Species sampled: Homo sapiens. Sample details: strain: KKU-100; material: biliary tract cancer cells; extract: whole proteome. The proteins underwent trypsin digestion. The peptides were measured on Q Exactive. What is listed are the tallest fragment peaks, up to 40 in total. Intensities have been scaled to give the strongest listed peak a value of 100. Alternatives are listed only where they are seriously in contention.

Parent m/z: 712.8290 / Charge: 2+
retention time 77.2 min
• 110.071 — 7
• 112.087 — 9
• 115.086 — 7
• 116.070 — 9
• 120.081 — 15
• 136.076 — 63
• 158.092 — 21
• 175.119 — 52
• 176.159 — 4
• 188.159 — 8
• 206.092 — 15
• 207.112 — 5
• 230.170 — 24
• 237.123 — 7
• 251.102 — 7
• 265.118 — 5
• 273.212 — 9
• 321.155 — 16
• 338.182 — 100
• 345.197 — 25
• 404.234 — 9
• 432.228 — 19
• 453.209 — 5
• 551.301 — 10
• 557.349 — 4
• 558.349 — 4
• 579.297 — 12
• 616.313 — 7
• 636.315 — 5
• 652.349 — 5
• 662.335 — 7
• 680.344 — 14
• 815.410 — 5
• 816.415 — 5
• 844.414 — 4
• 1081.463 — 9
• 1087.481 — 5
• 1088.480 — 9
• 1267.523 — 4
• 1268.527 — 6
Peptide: (+229.16)-DSFTYEDYR
Confidence: very high
Formula: C61[13C]4H90N13[15N]O22
Precursor error: -1.7 ppm
Share of listed intensity explained: 76%
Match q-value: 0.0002
Species: Homo sapiens
Observed mass: 1423.643 Da
Marked peaks: 338.18 is y2, 136.08 is imm(Y), 175.12 is y1, 345.20 is b1, 230.17 is cleaved tag, 158.09 is y1-NH3, 432.23 is b2, 321.16 is y2-NH3, 120.08 is imm(F), 680.34 is b4, 579.30 is b3, 551.30 is a3, 404.23 is a2, 112.09 is imm(R-NH3), 662.34 is b4-H2O, 237.12 is int(TY-CO), 652.35 is a4, 453.21 is y3, 1087.48 is b7, 265.12 is int(TY)